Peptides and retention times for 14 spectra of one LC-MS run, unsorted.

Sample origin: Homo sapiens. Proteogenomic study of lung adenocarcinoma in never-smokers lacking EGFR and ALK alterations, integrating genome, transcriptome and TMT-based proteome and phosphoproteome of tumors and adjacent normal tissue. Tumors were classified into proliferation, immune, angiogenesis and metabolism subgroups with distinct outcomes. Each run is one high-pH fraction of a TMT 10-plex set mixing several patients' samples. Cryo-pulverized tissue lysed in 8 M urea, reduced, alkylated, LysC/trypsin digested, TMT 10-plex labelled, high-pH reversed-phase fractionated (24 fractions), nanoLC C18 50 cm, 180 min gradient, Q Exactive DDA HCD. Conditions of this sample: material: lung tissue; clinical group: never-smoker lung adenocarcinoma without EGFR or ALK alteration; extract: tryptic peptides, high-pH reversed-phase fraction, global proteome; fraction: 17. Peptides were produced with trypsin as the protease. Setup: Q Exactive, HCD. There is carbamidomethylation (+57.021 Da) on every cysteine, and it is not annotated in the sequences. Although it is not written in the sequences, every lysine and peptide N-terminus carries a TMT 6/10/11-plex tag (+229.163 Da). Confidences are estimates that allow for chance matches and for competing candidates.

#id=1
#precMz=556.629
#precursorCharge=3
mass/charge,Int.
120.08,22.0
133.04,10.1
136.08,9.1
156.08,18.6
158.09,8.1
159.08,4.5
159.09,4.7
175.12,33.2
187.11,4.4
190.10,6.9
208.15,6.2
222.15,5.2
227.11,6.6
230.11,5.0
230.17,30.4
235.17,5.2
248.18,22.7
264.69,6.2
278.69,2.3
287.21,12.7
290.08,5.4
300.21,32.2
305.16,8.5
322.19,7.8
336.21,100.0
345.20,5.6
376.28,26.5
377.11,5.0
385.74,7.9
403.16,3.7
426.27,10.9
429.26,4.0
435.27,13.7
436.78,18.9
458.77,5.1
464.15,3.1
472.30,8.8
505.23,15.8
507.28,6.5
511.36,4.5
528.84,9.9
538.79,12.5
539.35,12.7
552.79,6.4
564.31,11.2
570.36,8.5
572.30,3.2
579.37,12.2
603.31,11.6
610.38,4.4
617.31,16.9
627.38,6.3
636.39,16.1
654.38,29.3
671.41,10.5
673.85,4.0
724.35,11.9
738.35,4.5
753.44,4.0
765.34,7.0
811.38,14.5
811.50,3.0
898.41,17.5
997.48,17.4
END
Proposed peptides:
#1 RGLDVSSCEIFR 0.99
Peak labels: Imm-F (120.08) | Imm-C(cam) (133.04) | y_1-NH3 (158.09) | y_1 (175.12) | VS internal (187.11) | b_2²⁺ (222.15) | tag ion (230.17) | b_3²⁺ (278.69) | CE internal (290.08) | y_2-NH3 (305.16) | y_2 (322.19) | b_4²⁺ (336.21) | SCE internal (377.11) | b_5²⁺ (385.74) | CEI internal (403.16) | b_2-NH3 (426.27) | b_6²⁺ (429.26) | y_3 (435.27) | SSCE internal (464.15) | b_3-NH3 (539.35) | b_8²⁺ (552.79) | y_4 (564.31) | b_9²⁺ (617.31) | b_4-NH3 (654.38) | b_4 (671.41) | b_10²⁺ (673.85) | y_5 (724.35) | b_5-NH3 (753.44) | y_6 (811.38) | y_7 (898.41) | y_8 (997.48)
RT: 130.7 min

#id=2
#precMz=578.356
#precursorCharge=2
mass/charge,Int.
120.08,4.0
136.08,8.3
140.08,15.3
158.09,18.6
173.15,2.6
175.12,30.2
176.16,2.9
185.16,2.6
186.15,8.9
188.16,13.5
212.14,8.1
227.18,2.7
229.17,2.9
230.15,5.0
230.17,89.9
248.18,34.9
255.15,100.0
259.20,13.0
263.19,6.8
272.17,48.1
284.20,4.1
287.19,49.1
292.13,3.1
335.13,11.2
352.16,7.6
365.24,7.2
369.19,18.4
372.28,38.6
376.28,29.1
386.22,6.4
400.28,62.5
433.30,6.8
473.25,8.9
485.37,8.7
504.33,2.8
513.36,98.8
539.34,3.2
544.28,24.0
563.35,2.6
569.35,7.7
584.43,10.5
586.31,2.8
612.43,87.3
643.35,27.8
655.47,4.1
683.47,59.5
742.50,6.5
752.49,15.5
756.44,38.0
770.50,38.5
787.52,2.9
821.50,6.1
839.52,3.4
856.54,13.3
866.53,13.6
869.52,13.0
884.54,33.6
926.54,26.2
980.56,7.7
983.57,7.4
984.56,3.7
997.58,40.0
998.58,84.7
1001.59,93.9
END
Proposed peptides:
#1 GILVASNPR 0.99
Peak labels: y_1-NH3 (158.09) | y_1 (175.12) | IL internal (227.18) | tag ion (230.17) | y_2-NH3 (255.15) | a_1 (259.20) | y_2 (272.17) | LVA internal (284.20) | b_1 (287.19) | y_3-NH3 (369.19) | a_2 (372.28) | y_3 (386.22) | b_2 (400.28) | y_4 (473.25) | a_3 (485.37) | b_3 (513.36) | y_5 (544.28) | precursor-H2O²⁺ (569.35) | a_4 (584.43) | b_4 (612.43) | y_6 (643.35) | a_5 (655.47) | b_5 (683.47) | a_6 (742.50) | b_6-H2O (752.49) | y_7 (756.44) | b_6 (770.50) | a_7 (856.54) | b_7-H2O (866.53) | y_8 (869.52) | b_7 (884.54)
RT: 115.9 min

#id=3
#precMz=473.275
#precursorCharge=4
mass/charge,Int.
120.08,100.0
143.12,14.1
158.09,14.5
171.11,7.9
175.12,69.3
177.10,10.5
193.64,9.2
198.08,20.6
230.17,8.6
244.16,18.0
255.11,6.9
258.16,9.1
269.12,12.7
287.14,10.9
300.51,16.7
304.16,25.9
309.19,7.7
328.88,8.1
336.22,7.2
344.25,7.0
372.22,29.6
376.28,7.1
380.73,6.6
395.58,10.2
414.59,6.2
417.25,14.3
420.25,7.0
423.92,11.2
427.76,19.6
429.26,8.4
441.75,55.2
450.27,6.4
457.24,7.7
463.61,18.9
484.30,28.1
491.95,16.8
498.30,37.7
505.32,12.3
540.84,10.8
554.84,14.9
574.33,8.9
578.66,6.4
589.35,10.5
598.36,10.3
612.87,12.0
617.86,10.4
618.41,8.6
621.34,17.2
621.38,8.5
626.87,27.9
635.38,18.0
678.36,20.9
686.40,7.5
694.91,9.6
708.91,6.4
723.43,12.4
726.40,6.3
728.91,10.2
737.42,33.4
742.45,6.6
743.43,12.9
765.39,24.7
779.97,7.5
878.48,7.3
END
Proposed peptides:
#1 RELDRLLSGFGLER 0.99
Peak labels: Imm-F (120.08) | GL-CO internal (143.12) | y_1-NH3 (158.09) | GL internal (171.11) | y_1 (175.12) | b_1²⁺ (193.64) | tag ion (230.17) | b_2²⁺ (258.16) | y_2-NH3 (287.14) | b_5³⁺ (300.51) | y_2 (304.16) | b_4²⁺ (372.22) | y_3 (417.25) | b_9³⁺ (423.92) | b_5-NH3²⁺ (441.75) | b_5²⁺ (450.27) | y_4-NH3 (457.24) | b_11³⁺ (491.95) | b_7-NH3²⁺ (554.84) | y_10²⁺ (574.33) | b_8-NH3²⁺ (598.36) | y_5 (621.34) | b_9-NH3²⁺ (626.87) | b_9²⁺ (635.38) | y_6 (678.36) | b_10²⁺ (708.91) | b_4-NH3 (726.40) | b_11-NH3²⁺ (728.91) | b_11²⁺ (737.42) | b_4 (743.43) | y_7 (765.39) | y_8 (878.48)
RT: 162.6 min

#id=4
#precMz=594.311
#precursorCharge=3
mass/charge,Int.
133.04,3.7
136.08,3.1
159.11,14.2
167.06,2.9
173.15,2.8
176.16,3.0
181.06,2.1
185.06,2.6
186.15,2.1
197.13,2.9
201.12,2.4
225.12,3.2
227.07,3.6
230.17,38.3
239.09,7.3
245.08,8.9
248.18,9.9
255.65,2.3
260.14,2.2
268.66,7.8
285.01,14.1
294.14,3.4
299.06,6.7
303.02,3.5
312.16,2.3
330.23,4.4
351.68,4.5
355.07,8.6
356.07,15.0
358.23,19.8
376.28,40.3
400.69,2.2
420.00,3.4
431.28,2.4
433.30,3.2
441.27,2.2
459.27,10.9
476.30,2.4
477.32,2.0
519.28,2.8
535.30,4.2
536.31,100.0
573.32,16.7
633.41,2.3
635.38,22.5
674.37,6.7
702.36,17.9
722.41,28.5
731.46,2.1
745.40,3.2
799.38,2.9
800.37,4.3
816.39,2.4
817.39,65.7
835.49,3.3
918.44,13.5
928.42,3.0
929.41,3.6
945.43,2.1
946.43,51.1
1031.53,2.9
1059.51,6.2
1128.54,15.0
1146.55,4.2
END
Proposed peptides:
#1 QTNEDELSVCK 0.99
Peak labels: Imm-C(cam) (133.04) | LS internal (201.12) | ED-H2O internal (227.07) | tag ion (230.17) | ED internal (245.08) | y_2-NH3²⁺ (260.14) | y_2²⁺ (268.66) | a_1 (330.23) | b_1 (358.23) | y_1 (376.28) | a_2 (431.28) | b_2-H2O (441.27) | b_2 (459.27) | y_2-NH3 (519.28) | y_2 (536.31) | b_3 (573.32) | y_3 (635.38) | a_4 (674.37) | b_4 (702.36) | y_4 (722.41) | b_5-H2O (799.38) | b_5-NH3 (800.37) | b_5 (817.39) | y_5 (835.49) | a_6 (918.44) | b_6-H2O (928.42) | b_6-NH3 (929.41) | b_6 (946.43) | b_7 (1059.51) | b_8-H2O (1128.54) | b_8 (1146.55)
RT: 118.0 min

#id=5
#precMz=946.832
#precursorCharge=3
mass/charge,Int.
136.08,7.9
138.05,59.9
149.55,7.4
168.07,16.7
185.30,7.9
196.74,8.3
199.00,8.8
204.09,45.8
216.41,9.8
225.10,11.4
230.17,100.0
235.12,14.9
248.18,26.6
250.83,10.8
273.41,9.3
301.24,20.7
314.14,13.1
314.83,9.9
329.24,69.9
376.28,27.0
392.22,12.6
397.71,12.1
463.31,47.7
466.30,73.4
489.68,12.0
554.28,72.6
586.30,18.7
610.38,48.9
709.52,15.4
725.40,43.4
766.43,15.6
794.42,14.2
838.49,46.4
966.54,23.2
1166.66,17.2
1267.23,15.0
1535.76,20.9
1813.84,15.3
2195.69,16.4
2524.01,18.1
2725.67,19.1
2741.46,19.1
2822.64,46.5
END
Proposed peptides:
#1 VHPACPTDLTVDHSLQIDFSK 0.99
Peak labels: HS internal (225.10) | tag ion (230.17) | HP internal (235.12) | a_1 (301.24) | PTD internal (314.14) | b_1 (329.24) | y_1 (376.28) | b_5²⁺ (397.71) | y_2 (463.31) | b_2 (466.30) | b_8²⁺ (554.28) | y_3 (610.38) | y_4 (725.40) | a_5 (766.43) | b_5 (794.42) | y_5 (838.49) | y_6 (966.54) | y_8 (1166.66) | b_12 (1535.76)
RT: 148.0 min

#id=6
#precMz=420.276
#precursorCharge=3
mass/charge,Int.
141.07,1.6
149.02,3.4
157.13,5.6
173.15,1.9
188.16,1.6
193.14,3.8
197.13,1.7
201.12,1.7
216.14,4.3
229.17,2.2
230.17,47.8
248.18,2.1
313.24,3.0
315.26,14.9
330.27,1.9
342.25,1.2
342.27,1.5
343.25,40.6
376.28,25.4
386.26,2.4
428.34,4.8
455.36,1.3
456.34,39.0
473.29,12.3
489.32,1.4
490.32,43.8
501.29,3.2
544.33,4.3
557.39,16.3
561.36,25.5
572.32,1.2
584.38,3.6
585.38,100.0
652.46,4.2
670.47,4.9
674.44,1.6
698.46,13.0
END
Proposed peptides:
#1 IIEIANK 0.99
Peak labels: tag ion (230.17) | a_1 (315.26) | b_1 (343.25) | y_1 (376.28) | a_2 (428.34) | b_2 (456.34) | y_2-NH3 (473.29) | y_2 (490.32) | y_3-NH3 (544.33) | a_3 (557.39) | y_3 (561.36) | b_3 (585.38) | a_4 (670.47) | y_4 (674.44) | b_4 (698.46)
RT: 143.5 min

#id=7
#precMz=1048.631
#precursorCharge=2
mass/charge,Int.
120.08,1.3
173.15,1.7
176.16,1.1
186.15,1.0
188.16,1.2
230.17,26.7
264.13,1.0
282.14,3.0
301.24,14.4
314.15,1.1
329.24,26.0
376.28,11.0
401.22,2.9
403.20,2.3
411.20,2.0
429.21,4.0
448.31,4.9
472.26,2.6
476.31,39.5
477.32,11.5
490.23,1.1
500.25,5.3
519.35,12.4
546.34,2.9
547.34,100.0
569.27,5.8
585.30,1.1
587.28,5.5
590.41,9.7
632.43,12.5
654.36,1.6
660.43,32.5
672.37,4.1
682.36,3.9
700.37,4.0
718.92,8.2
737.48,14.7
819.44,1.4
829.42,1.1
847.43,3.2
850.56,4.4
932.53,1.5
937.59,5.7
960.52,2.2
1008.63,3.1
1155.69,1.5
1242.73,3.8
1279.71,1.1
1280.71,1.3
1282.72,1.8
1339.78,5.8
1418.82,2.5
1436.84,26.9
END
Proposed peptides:
#1 VFAIPPSFASIFLTK 0.99
Peak labels: Imm-F (120.08) | tag ion (230.17) | PPS-H2O internal (264.13) | PPS internal (282.14) | a_1 (301.24) | b_1 (329.24) | y_1 (376.28) | PSFA internal (403.20) | PPSF internal (429.21) | a_2 (448.31) | b_2 (476.31) | y_2 (477.32) | PSFAS internal (490.23) | PPSFA internal (500.25) | a_3 (519.35) | b_3 (547.34) | PPSFAS internal (587.28) | y_3 (590.41) | a_4 (632.43) | b_4 (660.43) | y_11²⁺ (718.92) | y_4 (737.48) | y_5 (850.56) | y_6 (937.59) | y_7 (1008.63) | y_8 (1155.69) | y_9 (1242.73) | y_10 (1339.78) | y_11-H2O (1418.82) | y_11 (1436.84)
RT: 180.9 min

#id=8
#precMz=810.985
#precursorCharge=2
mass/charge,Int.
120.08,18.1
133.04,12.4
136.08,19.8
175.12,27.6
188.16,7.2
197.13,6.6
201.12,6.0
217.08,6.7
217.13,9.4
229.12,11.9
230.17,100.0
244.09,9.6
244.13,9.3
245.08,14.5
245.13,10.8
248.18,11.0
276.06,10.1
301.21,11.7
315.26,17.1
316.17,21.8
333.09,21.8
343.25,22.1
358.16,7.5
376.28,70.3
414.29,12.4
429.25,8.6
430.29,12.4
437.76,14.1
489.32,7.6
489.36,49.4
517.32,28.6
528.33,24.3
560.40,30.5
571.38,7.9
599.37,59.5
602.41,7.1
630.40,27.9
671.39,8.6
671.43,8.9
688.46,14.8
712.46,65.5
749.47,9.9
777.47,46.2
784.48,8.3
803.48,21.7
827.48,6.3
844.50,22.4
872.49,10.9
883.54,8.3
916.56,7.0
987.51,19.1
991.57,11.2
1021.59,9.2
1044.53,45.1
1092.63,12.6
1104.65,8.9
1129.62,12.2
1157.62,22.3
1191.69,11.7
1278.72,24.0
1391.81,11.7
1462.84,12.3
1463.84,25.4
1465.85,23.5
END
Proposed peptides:
#1 LSSLFPFALLQR 0.99
Peak labels: Imm-F (120.08) | y_1 (175.12) | tag ion (230.17) | a_1 (315.26) | PFA internal (316.17) | b_1 (343.25) | PFAL internal (429.25) | b_2 (430.29) | a_3 (489.32) | b_3 (517.32) | a_4 (602.41) | b_4 (630.40) | a_5 (749.47) | b_5 (777.47) | y_7-NH3 (827.48) | y_7 (844.50) | y_8 (991.57) | b_7 (1021.59) | b_8 (1092.63) | y_9 (1104.65) | y_10 (1191.69) | y_11 (1278.72)
RT: 180.8 min

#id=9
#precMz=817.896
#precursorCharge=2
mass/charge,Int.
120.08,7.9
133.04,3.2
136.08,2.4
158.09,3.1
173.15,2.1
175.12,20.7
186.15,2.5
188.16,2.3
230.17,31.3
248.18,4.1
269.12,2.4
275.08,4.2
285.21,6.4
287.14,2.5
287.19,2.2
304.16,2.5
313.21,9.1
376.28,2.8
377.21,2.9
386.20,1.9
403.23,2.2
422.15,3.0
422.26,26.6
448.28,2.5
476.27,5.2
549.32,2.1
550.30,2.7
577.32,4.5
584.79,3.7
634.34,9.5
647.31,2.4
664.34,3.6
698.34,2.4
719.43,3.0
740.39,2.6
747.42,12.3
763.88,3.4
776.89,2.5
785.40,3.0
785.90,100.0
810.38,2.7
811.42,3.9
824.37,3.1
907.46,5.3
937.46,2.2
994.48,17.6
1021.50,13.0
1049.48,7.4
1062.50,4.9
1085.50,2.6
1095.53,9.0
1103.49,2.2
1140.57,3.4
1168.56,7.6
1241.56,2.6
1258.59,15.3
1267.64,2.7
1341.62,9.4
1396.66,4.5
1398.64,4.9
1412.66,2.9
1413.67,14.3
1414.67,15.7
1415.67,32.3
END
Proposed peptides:
#1 M[Oxidation]YTGLCNFVER 0.99
Peak labels: Imm-F (120.08) | Imm-C(cam) (133.04) | Imm-Y (136.08) | y_1-NH3 (158.09) | y_1 (175.12) | tag ion (230.17) | y_2-NH3 (287.14) | y_2 (304.16) | b_1 (377.21) | y_3-NH3 (386.20) | y_3 (403.23) | CNF internal (422.15) | b_2-CH4SO (476.27) | y_4 (550.30) | b_3-CH4SO (577.32) | b_4-CH4SO (634.34) | y_5-NH3 (647.31) | y_5 (664.34) | b_4 (698.34) | b_5-CH4SO (747.42) | precursor-CH4SO²⁺ (785.90) | b_5 (811.42) | y_6 (824.37) | b_6-CH4SO (907.46) | y_7 (937.46) | y_8 (994.48) | b_7-CH4SO (1021.50) | b_7 (1085.50) | y_9 (1095.53) | b_8-CH4SO (1168.56) | y_10-NH3 (1241.56) | y_10 (1258.59) | b_9-CH4SO (1267.64)
RT: 143.8 min

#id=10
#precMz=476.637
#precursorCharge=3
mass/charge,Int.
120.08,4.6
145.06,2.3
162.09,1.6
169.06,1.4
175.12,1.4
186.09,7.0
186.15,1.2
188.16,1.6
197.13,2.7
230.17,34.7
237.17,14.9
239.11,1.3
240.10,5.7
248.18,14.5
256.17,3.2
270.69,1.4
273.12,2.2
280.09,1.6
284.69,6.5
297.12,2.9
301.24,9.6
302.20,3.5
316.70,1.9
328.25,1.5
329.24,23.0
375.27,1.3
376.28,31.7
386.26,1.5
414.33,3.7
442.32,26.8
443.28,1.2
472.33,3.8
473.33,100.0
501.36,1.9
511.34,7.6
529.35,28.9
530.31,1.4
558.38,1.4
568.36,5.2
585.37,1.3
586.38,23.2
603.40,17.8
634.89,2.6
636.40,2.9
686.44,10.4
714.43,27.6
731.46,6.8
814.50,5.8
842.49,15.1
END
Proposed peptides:
#1 VISGQQLPK 0.99
Peak labels: SG internal (145.06) | GQ internal (186.09) | tag ion (230.17) | y_2²⁺ (237.17) | SGQ internal (273.12) | a_1 (301.24) | b_1 (329.24) | y_1 (376.28) | a_2 (414.33) | b_2 (442.32) | y_2 (473.33) | a_3 (501.36) | b_3-H2O (511.34) | b_3 (529.35) | a_4 (558.38) | b_4-H2O (568.36) | b_4 (586.38) | a_5 (686.44) | b_5 (714.43) | a_6 (814.50) | b_6 (842.49)
RT: 127.6 min

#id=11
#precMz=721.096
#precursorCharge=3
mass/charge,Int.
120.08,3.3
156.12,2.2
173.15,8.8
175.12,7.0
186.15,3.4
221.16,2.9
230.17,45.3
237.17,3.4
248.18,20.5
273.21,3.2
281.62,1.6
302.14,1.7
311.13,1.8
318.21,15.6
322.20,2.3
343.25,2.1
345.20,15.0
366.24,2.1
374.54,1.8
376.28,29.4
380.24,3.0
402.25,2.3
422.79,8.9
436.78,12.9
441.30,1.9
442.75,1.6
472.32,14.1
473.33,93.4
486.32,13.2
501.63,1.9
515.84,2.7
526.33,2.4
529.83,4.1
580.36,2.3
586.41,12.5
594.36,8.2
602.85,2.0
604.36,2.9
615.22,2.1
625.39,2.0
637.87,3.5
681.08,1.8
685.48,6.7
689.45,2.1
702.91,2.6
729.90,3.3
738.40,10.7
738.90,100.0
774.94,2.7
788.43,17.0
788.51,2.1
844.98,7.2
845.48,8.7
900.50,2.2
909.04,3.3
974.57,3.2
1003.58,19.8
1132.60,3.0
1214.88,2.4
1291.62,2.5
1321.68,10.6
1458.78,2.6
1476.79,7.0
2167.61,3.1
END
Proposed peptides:
#1 DGKLVSESSDVLPK 0.99
Peak labels: tag ion (230.17) | y_2²⁺ (237.17) | SDV internal (302.14) | b_1 (345.20) | y_1 (376.28) | b_3²⁺ (380.24) | b_4²⁺ (436.78) | y_2 (473.33) | b_5²⁺ (486.32) | b_6²⁺ (529.83) | y_3 (586.41) | b_7²⁺ (594.36) | b_8²⁺ (637.87) | y_4 (685.48) | b_10-H2O²⁺ (729.90) | b_10²⁺ (738.90) | b_11²⁺ (788.43) | b_12²⁺ (844.98) | b_12²⁺ 13C (845.48) | y_13²⁺ (909.04) | y_7 (974.57) | b_10-H2O (1458.78) | b_10 (1476.79)
RT: 134.3 min

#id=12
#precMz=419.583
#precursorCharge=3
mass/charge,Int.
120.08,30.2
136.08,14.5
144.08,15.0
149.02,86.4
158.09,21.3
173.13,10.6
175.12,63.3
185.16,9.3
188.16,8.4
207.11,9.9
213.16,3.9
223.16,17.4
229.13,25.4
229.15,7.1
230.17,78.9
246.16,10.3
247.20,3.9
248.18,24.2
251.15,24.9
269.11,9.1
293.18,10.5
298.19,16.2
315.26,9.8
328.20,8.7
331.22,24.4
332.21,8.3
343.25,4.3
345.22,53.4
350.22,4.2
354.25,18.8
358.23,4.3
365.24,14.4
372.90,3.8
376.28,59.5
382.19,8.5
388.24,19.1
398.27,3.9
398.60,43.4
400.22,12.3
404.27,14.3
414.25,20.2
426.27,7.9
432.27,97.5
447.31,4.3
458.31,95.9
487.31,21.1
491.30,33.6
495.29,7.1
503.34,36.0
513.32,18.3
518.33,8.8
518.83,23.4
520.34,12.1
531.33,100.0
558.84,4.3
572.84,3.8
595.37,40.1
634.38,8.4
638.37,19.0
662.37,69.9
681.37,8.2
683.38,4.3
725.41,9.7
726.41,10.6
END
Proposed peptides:
#1 TTVMHLVAR 0.99
Peak labels: y_1-NH3 (158.09) | y_1 (175.12) | LV-CO internal (185.16) | LV internal (213.16) | HL-CO internal (223.16) | y_2-NH3 (229.13) | tag ion (230.17) | y_2 (246.16) | HL internal (251.15) | MH internal (269.11) | y_5²⁺ (298.19) | y_3-NH3 (328.20) | b_1 (331.22) | y_3 (345.22) | HLV internal (350.22) | MHL internal (382.19) | b_5²⁺ (400.22) | a_2 (404.27) | b_2-H2O (414.25) | b_2 (432.27) | y_4 (458.31) | a_3 (503.34) | b_3-H2O (513.32) | b_3 (531.33) | y_5 (595.37) | a_4 (634.38) | b_4 (662.37) | y_6 (726.41)
RT: 112.3 min

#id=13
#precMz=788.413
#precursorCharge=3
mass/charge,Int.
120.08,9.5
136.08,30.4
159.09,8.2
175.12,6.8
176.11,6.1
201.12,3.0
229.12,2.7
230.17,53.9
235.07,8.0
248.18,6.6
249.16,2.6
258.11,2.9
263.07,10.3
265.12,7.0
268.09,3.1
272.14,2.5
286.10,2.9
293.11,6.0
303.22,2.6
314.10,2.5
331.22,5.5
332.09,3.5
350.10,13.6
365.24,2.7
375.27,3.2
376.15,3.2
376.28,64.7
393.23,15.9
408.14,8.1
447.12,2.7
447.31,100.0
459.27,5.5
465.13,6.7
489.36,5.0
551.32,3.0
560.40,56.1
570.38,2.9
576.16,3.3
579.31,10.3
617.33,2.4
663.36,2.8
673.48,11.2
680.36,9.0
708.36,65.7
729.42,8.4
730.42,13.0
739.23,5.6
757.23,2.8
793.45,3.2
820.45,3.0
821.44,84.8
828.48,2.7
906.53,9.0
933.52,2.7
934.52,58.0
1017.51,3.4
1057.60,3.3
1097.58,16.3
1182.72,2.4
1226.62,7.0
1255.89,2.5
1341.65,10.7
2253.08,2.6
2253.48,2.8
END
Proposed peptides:
#1 YWELIYEDSM[Oxidation]DLIAK 0.99
Peak labels: Imm-Y (136.08) | Imm-W (159.09) | DL-CO internal (201.12) | DL internal (229.12) | tag ion (230.17) | SM[Oxidation] internal (235.07) | M[Oxidation]D internal (263.07) | YE-CO internal (265.12) | YE internal (293.11) | DSM[Oxidation]-H2O internal (332.09) | DSM[Oxidation] internal (350.10) | a_1 (365.24) | M[Oxidation]DL internal (376.15) | y_1 (376.28) | b_1 (393.23) | YED internal (408.14) | y_2 (447.31) | y_6-H2O²⁺ (459.27) | DSM[Oxidation]D internal (465.13) | a_2 (551.32) | y_3 (560.40) | b_2 (579.31) | y_4 (673.48) | a_3 (680.36) | b_3 (708.36) | a_4 (793.45) | b_4 (821.44) | a_5 (906.53) | b_5 (934.52) | b_6 (1097.58) | b_7 (1226.62) | b_8 (1341.65)
RT: 179.9 min

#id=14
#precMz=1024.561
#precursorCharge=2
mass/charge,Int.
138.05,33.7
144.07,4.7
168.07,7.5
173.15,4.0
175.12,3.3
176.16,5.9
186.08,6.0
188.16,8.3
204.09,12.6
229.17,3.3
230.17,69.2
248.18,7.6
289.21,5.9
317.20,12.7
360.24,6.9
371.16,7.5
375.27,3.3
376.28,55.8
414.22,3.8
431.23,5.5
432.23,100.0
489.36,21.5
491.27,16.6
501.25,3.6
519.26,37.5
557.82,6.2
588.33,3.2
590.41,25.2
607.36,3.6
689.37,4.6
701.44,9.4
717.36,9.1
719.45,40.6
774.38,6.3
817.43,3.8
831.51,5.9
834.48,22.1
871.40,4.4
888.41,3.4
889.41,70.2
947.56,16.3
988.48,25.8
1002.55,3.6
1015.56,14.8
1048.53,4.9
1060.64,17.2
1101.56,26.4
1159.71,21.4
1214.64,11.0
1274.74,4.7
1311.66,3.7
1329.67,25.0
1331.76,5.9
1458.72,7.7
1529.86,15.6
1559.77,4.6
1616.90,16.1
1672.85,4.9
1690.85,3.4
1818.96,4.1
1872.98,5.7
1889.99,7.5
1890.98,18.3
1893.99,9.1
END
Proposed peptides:
#1 SDSPTGDVLLDETLK 0.99
Peak labels: tag ion (230.17) | a_1 (289.21) | b_1 (317.20) | PTGD internal (371.16) | y_1 (376.28) | b_2-H2O (414.22) | b_2 (432.23) | y_2 (489.36) | a_3 (491.27) | b_3-H2O (501.25) | b_3 (519.26) | y_3 (590.41) | a_5 (689.37) | y_4-H2O (701.44) | b_5 (717.36) | y_4 (719.45) | b_6 (774.38) | y_5 (834.48) | b_7-H2O (871.40) | b_7 (889.41) | y_6 (947.56) | b_8 (988.48) | precursor-H2O²⁺ (1015.56) | y_7 (1060.64) | b_9 (1101.56) | y_8 (1159.71) | b_10 (1214.64) | y_9 (1274.74) | b_11-H2O (1311.66) | b_11 (1329.67) | y_10 (1331.76) | b_12 (1458.72) | y_12 (1529.86) | b_13 (1559.77) | y_13 (1616.90) | b_14 (1672.85)
RT: 159.2 min